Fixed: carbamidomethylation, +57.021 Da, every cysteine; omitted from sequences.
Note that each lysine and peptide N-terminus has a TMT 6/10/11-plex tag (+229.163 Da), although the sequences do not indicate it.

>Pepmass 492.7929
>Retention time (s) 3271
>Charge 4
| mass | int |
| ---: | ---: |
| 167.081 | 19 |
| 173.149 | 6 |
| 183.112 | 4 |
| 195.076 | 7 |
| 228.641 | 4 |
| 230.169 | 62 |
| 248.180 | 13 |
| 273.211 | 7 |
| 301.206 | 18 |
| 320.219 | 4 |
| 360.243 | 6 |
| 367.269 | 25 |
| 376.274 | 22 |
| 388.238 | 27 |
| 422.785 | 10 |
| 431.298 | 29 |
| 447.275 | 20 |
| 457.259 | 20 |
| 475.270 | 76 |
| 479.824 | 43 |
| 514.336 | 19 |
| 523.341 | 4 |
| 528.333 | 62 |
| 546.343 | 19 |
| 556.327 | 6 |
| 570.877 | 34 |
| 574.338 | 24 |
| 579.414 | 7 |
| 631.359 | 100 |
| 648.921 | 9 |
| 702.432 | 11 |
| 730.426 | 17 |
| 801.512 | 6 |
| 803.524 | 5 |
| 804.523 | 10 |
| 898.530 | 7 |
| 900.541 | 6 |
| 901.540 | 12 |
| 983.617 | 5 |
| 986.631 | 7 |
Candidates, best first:
#1 ASSVGVLS[Phospho]PQKK: very strong, 99%
Molecular formula: C76[13C]12H154N18[15N]3O26P; Error: -0.0 ppm; Bond coverage: 10 of 11; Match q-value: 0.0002; Protein's organism: Homo sapiens; Stretches of unproven order: L7-S8
Peaks accounted for: 631.36: b5; 475.27: b3; 230.17: intact tag; 479.82: y4++; 570.88: y6-H3PO4++; 431.30: y3++; 388.24: b2; 367.27: y2++; 574.34: b4; 376.27: y1; 457.26: b3-H2O; 447.28: a3; 514.34: y5-H3PO4++; 546.34: a4; 301.21: b1; 730.43: b6; 702.43: a6; 422.79: y3-NH3++; 648.92: y8-H3PO4++; 273.21: a1; 556.33: b4-H2O; 360.24: a2; 320.22: y4+++

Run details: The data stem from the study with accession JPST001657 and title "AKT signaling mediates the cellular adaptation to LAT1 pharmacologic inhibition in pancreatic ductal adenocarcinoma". Biological source: Homo sapiens. The digest was prepared with trypsin. Mass spectrometer used: Q Exactive.